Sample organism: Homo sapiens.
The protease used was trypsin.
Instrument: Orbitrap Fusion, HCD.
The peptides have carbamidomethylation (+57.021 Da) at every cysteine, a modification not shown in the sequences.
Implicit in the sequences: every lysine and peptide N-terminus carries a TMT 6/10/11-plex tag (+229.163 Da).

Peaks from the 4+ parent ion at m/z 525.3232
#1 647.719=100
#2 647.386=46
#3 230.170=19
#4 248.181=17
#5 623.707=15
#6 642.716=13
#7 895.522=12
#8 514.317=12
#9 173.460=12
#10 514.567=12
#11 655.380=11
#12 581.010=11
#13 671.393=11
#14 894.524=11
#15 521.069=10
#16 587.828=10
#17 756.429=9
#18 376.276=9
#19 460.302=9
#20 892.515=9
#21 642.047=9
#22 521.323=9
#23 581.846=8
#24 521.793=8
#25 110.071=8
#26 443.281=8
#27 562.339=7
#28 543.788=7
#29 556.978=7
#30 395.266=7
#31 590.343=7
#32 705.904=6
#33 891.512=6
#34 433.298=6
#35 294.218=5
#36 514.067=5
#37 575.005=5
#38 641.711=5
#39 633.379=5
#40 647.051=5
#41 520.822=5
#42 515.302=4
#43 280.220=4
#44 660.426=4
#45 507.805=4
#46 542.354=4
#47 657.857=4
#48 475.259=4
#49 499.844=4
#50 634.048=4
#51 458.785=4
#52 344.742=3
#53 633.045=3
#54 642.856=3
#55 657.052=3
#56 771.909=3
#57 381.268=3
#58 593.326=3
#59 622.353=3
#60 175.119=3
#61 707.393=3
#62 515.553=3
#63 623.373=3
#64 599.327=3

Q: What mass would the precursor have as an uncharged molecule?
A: 2097.264 Da, from (m/z − 1.00728) × 4.

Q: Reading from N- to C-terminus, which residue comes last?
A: Lysine, symbol K.

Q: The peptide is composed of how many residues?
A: 10 residues.

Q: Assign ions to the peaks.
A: 376.276 y1 +K; 562.339 y3 +GE; 460.302 y4++ +K; 581.846 y6++ +NE; 655.380 y7++ +F; 705.904 y8++ +T; 756.429 y9++ +T; 294.218 b1++ +K; 344.742 b2++ +T; 395.266 b3++ +T; 590.343 b6++ +FNE; 575.005 b9+++ +KGE; 520.822 precursor-H2O++++; 521.069 precursor-NH3++++; 230.170 tag ion; 521.323 precursor-NH3++++ isotope

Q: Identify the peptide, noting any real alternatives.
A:
#1 KTTFNEKGEK | 99%

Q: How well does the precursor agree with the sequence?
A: Calculation gives m/z 525.3224, hence an error of +1.5 ppm.

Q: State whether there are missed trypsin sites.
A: 2, namely after K1 and K7.

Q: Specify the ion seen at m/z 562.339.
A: m/z: 562.339 | Ion: y3 | Description: the last 3 residues (GEK), charge 1+